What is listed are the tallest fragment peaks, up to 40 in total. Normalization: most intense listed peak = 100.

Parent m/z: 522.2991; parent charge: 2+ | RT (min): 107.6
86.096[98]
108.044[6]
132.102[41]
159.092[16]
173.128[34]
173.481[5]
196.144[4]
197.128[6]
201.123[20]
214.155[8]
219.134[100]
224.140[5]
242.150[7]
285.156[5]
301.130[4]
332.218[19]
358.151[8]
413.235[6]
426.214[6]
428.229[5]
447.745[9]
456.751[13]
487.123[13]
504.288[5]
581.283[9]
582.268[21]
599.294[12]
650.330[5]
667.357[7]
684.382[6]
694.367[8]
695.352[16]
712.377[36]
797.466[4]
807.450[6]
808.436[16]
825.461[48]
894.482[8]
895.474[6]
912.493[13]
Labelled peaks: L/I immonium = 86.096 | y1 = 132.102 | W immonium = 159.092 | y2-H2O = 201.123 | a2 = 214.155 | y2 = 219.134 | b2-H2O = 224.140 | b2 = 242.150 | int NGI = 285.156 | int WN = 301.130 | y3 = 332.218 | int WNG = 358.151 | b3 = 428.229 | b5-H2O = 581.283 | b5-NH3 = 582.268 | b5 = 599.294 | a6 = 684.382 | b6-H2O = 694.367 | b6-NH3 = 695.352 | b6 = 712.377 | a7 = 797.466 | b7-H2O = 807.450 | b7-NH3 = 808.436 | b7 = 825.461 | b8-H2O = 894.482 | b8-NH3 = 895.474 | b8 = 912.493
Call: QLWNGIISI
Estimated probability: 0.99
Competing matches: none close
Theoretical neutral mass: 1042.5811 Da
Precursor error: +2.4 ppm
Matched intensity: 82%
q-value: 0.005
Protein match: Multiple C2 and transmembrane domain-containing protein 2 (MCTP2, Q6DN12)
Protein positions: 352-360
Species: Homo sapiens
Observed mass: 1042.584 Da
Order taken from the database: Q1-L2, N4-G5

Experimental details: The biological material was derived from Homo sapiens. Digestion protocol: none (no protease). MS/MS on Orbitrap Fusion, fragmentation by HCD.